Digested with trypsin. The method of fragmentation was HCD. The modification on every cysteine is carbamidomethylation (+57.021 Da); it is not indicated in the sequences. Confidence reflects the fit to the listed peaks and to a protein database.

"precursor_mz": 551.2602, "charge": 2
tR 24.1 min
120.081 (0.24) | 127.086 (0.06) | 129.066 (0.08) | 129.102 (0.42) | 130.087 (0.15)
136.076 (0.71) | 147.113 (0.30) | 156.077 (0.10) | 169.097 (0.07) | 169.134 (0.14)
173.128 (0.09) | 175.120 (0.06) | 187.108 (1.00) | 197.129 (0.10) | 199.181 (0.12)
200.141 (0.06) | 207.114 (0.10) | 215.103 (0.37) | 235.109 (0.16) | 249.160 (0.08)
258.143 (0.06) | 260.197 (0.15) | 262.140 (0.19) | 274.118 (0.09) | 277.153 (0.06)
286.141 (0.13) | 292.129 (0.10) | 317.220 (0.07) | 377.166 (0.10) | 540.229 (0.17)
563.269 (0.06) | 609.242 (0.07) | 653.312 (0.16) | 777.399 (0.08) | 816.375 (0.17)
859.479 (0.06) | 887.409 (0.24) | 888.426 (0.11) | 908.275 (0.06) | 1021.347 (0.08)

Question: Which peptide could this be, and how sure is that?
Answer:
- DVAYLYDDK - very high, 99%

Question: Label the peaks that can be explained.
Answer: 129.102 -> y1-H2O+ | 130.087 -> y1-NH3+ | 136.076 -> imm(Y) | 147.113 -> y1+ | 187.108 -> a2+ | 207.114 -> internal AY-CO | 215.103 -> b2+ | 235.109 -> internal AY | 249.160 -> internal YL-CO | 258.143 -> a3+ | 262.140 -> y2+ | 277.153 -> internal YL | 286.141 -> b3+ | 377.166 -> y3+ | 540.229 -> y4+ | 653.312 -> y5+ | 816.375 -> y6+ | 887.409 -> y7+

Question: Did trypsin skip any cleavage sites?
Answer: Missed sites: 0.

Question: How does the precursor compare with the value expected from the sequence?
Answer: From the calculated m/z, 551.2586, an error of +2.9 ppm follows.